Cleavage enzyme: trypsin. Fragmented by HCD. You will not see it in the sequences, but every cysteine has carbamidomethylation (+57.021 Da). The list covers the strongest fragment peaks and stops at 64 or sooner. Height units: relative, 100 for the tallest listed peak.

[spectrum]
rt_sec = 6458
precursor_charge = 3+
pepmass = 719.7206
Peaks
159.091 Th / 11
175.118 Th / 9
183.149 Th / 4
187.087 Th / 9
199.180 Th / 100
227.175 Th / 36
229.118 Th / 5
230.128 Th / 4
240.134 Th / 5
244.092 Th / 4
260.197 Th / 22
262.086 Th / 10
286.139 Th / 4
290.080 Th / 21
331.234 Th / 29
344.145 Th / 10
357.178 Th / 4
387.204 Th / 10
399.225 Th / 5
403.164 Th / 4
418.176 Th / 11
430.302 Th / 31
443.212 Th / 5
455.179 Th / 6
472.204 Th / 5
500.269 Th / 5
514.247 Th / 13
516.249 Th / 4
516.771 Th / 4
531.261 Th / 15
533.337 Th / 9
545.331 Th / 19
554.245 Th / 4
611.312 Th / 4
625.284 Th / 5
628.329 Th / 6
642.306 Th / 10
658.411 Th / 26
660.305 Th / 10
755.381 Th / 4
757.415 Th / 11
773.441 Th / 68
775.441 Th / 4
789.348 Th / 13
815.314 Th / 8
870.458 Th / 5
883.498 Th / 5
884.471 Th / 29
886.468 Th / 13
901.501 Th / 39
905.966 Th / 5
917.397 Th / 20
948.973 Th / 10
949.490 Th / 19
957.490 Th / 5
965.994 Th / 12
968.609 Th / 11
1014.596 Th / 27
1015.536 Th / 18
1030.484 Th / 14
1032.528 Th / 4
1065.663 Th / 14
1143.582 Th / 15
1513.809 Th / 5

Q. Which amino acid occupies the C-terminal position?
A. The residue is lysine (K).

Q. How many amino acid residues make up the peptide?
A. 18 residues.

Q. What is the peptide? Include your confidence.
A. LLCEKLEEQLQDLDVALK, probability 0.99

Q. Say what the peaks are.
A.
mz,ion
199.18,a2
227.18,b2
229.12,internal-DL
244.09,internal-QD
260.20,y2
262.09,internal-CE-CO
286.14,internal-DVA
290.08,internal-CE
331.23,y3
344.15,internal-DLD
357.18,internal-LQD
387.20,b3
399.23,internal-LDVA
403.16,internal-LCE
418.18,internal-CEK
430.30,y4
443.21,internal-DLDV
472.20,internal-QDLD
500.27,internal-EKLE
516.25,b4
531.26,internal-LCEK
545.33,y5
658.41,y6
773.44,y7
883.50,y8-H2O
884.47,y8-NH3
886.47,b7
901.50,y8
949.49,b16 2+
957.49,y16-NH3 2+
965.99,y16 2+
1014.60,y9
1143.58,b9
1513.81,y13

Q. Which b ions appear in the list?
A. b2, b3, b4, b7, b9 and b16.